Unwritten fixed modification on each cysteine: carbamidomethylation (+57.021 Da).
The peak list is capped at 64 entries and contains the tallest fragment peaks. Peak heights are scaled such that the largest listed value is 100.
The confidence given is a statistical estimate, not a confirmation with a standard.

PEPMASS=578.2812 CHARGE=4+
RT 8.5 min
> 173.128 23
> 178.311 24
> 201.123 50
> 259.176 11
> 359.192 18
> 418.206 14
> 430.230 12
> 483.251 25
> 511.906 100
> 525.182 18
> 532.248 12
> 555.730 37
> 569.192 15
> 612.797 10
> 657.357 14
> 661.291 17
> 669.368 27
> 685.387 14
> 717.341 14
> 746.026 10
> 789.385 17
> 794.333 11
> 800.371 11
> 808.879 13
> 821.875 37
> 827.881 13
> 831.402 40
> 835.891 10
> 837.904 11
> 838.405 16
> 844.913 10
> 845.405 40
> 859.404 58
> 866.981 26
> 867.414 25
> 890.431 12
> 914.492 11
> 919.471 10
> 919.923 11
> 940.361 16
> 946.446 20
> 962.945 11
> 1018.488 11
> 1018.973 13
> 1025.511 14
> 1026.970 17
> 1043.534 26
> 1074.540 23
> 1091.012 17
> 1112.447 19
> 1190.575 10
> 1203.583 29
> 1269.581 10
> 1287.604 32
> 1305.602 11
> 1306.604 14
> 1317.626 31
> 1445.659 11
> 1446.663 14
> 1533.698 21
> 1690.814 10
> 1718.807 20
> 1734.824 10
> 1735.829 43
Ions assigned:
| m/z | ion |
|---|---|
| 359.192 | b_3 |
| 657.357 | c_6 |
| 669.368 | z_6 |
| 685.387 | y_6 |
| 821.875 | c_14²⁺ |
| 827.881 | z_14²⁺ |
| 835.891 | y_14²⁺ |
| 914.492 | c_8 |
| 919.923 | z_16²⁺ |
| 1018.973 | z_18²⁺ |
| 1025.511 | z_9+H |
| 1043.534 | c_9 |
| 1269.581 | z_11+H |
| 1287.604 | c_11 |
Proposed sequence: EKTPSPKEEDEEPESPPEKK (strong)
Chemical formula: C98H156N24O40
Precursor error: +2.0 ppm
Intensity explained: 19%
Cleavages seen: 8 of 19
From protein: Nuclear ubiquitous casein and cyclin-dependent kinase substrate 1 (NUCKS1, Q9H1E3)
Protein positions: 200-219
Protein's organism: Homo sapiens
Residues whose order the peaks leave open: E1-K2, S5-P6, K7-E8, D10-E11, E12-E14, S15-K20

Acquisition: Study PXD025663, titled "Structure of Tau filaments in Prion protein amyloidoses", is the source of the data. The sample was prepared from Homo sapiens. Protease for the digest: trypsin. The spectra come from Orbitrap Fusion Lumos, and fragmentation was by EThcD.